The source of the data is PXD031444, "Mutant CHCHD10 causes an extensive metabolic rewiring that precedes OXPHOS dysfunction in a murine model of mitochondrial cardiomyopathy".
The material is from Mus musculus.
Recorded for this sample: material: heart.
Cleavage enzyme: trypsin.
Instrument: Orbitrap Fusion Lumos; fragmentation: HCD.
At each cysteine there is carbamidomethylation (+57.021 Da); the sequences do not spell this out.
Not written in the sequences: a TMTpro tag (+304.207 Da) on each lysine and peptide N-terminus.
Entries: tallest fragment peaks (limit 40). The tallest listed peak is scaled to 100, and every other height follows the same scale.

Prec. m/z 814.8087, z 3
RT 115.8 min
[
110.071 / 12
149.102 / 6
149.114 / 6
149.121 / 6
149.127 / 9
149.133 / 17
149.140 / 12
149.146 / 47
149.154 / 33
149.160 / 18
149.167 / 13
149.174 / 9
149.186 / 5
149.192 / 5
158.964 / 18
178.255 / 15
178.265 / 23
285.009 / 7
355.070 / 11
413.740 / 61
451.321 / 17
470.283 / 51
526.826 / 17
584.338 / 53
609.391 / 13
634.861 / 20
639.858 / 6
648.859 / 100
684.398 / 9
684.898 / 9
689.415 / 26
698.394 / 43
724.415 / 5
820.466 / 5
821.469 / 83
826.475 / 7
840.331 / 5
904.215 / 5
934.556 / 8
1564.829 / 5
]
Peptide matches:
* N(+0.98)GVIHLIDEVLIPDSAK: high
Molecular formula: C98[13C]14H186N22[15N]4O33 | Error: +0.7 ppm | Bond coverage: 12 of 16 | Protein: Periostin (Postn, Q62009) | Residues: 357-373 | Measured neutral mass: 2441.404 Da | Order taken from the database: N1-I4, S15-A16
Fragment matches:
[
110.071 / 12 immonium H
149.102 / 6 ?
149.114 / 6 ?
149.121 / 6 ?
149.127 / 9 ?
149.133 / 17 ?
149.140 / 12 ?
149.146 / 47 ?
149.154 / 33 ?
149.160 / 18 ?
149.167 / 13 ?
149.174 / 9 ?
149.186 / 5 ?
149.192 / 5 ?
158.964 / 18 ?
178.255 / 15 ?
178.265 / 23 ?
285.009 / 7 ?
355.070 / 11 ?
413.740 / 61 b5++
451.321 / 17 y1
470.283 / 51 b6++
526.826 / 17 b7++
584.338 / 53 b8++
609.391 / 13 y3
634.861 / 20 ?
639.858 / 6 b9-H2O++
648.859 / 100 b9++
684.398 / 9 ?
684.898 / 9 ?
689.415 / 26 b4
698.394 / 43 b10++
724.415 / 5 y4
820.466 / 5 ?
821.469 / 83 y5
826.475 / 7 b5
840.331 / 5 ?
904.215 / 5 ?
934.556 / 8 y6
1564.829 / 5 ?
]